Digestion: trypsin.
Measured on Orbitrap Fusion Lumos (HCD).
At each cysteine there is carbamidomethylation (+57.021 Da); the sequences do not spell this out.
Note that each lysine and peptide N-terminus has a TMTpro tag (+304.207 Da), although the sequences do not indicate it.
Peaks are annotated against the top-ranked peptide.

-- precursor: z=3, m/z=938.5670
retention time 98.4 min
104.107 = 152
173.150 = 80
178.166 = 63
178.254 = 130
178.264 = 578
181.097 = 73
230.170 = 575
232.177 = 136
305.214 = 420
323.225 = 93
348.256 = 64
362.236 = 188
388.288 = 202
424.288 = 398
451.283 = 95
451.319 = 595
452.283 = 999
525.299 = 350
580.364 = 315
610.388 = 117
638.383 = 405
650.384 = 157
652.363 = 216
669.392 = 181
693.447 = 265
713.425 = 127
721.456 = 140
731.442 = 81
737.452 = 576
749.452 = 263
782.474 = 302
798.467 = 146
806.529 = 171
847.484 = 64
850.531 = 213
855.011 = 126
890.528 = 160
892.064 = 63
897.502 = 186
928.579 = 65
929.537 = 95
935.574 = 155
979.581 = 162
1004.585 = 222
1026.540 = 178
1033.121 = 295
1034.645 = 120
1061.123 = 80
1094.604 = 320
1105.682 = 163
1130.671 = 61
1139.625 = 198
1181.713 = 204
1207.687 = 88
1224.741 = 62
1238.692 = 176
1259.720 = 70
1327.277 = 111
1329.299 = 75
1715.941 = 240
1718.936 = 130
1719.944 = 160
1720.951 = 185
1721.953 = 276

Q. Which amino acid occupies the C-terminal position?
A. K = lysine.

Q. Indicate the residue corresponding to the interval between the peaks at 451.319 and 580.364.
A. The peaks are 129.045 apart, matching glutamate (E) with residue mass 129.043.

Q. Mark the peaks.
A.
tag ion: 305.21
a1: 424.29
y1: 451.32
b1: 452.28
y2: 580.36
b3: 650.38
y3: 693.45
a4: 721.46
b4-H2O: 731.44
b4: 749.45
b9^2+: 798.47
y4: 806.53
internal PTKSE: 847.48
b10^2+: 855.01
b11^2+: 890.53
internal PTVPTK: 928.58
b6-H2O: 929.54
y5: 935.57
b13^2+: 1004.59
y13^2+: 1033.12
y6: 1034.65
b14^2+: 1061.12
y7: 1105.68
y16^2+: 1181.71

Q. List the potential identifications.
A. FPTVPTKSELAVEILEK (0.99)

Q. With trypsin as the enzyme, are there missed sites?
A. 1, on the C-terminal side of K7.